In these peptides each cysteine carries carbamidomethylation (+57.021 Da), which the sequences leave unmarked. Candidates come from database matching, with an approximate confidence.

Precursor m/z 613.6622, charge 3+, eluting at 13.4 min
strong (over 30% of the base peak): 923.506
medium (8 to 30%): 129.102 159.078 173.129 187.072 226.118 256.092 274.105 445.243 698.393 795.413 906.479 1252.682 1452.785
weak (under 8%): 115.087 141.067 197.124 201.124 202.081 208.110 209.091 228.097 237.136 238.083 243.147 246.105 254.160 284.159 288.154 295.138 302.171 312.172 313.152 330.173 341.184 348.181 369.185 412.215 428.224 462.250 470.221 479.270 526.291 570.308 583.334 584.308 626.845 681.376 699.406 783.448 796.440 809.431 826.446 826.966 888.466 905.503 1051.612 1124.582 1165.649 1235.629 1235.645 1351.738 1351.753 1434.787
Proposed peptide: DASLTVSNKPQPRPNSK 99%
Modifications: none
Matched intensity: 80%
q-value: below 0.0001
Annotation: 923.51 -> y8 | 698.39 -> y6 | 159.08 -> a2 | 187.07 -> b2 | 226.12 -> int. PQ | 256.09 -> b3-18 | 1252.68 -> y11 | 274.11 -> b3 | 173.13 -> int. SL-28 | 1452.79 -> y13 | 129.10 -> y1-18 | 906.48 -> y8-17 | 445.24 -> y4 | 626.85 -> y11^2 | 201.12 -> int. SL | 1051.61 -> y9 | 826.45 -> y7 | 681.38 -> y6-17 | 1165.65 -> y10 | 254.16 -> int. PR | 905.50 -> y8-18 | 1235.65 -> y11-17 | 462.25 -> y8^2 | 330.17 -> y3-18 | 826.97 -> y15^2 | 470.22 -> b5-18 | 243.15 -> int. NK | 302.17 -> int. SLT | 783.45 -> y14^2 | 341.18 -> y6-17^2 | 1351.74 -> y12 | 202.08 -> int. SN | 288.15 -> int. TVS | 584.31 -> y5-17 | 348.18 -> y3 | 583.33 -> y10^2 | 809.43 -> y7-17 | 1434.79 -> y13-18 | 246.11 -> a3

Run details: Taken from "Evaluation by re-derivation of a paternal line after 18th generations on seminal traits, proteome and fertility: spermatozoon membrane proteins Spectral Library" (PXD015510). Sample from Oryctolagus cuniculus cuniculus. Sample details: strain: paternal line R; material: spermatozoa. Cleavage enzyme: trypsin. MS/MS acquired on TripleTOF 5600.